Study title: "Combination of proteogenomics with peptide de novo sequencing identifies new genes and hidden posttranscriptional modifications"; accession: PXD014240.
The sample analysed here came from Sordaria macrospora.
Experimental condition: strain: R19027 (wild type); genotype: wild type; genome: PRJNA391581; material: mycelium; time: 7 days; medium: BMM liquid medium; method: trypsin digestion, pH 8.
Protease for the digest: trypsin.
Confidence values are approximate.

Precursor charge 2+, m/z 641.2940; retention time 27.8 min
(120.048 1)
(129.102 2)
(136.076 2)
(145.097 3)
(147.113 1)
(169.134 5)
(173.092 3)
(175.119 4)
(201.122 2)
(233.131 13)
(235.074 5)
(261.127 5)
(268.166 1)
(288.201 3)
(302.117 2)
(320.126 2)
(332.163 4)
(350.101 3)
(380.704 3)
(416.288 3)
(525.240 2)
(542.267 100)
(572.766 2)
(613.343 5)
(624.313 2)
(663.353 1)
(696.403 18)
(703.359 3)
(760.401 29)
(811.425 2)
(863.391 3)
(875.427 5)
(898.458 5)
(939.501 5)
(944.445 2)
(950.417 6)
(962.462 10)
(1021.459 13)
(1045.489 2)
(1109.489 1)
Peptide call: M[Oxidation]IASC[Carbamidomethyl]GDDGLVK (almost certain)
Intensity explained: 19%
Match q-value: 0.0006
Source protein: CTLH domain-containing protein (SMACR_04484, A0A8S9A2Z3)
Measured neutral mass: 1280.573 Da
Stretches of unproven order: M1-I2, G6-D8, G9-V11
What each peak is: y1 (147.113); y4 (416.288); y7 (703.359); y8 (863.391); y9 (950.417); y10 (1021.459); b2 (261.127); b3 (332.163); y1-H2O (129.102); b3-CH4SO (268.166); a1 (120.048); a2 (233.131)